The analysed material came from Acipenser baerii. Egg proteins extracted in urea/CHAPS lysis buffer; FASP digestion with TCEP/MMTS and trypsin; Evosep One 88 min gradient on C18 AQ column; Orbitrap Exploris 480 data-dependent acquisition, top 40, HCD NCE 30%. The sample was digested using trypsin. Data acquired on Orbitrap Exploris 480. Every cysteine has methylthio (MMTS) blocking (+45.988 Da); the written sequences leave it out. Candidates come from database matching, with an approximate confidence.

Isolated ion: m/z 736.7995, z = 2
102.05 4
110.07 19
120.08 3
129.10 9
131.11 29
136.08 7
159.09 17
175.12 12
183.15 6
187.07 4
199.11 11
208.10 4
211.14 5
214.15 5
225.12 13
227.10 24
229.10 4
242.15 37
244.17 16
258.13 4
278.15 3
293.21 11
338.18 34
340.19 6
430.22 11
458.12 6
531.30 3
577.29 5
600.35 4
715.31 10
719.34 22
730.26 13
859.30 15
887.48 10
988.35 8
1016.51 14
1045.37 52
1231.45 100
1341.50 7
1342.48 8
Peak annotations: y1 at 175.12, y2 at 338.18, y5 at 730.26, y6 at 859.30, y7 at 988.35, y8 at 1045.37, y9 at 1231.45, b2 at 242.15, y10-18 at 1341.50, y10-17 at 1342.48, b2-17 at 225.12, a2 at 214.15, internal GE at 187.07, imm(E) at 102.05, imm(Y) at 136.08, imm(W) at 159.09
Proposed peptide: IQWGEECQDYR
P(correct): 99%
Modifications: only the fixed ones | Calculated monoisotopic mass: 1471.5860 Da | Mass error: -1.1 ppm | Intensity explained: 58% | Backbone bonds with an ion: 7 of 10 | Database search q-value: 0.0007 | Source protein: Vitellogenin-like (AOXY_G13922, A0AAD8G1Q3) | Measured neutral mass: 1471.584 Da | Order not fixed by the main ion series: I1-Q2, C7-D9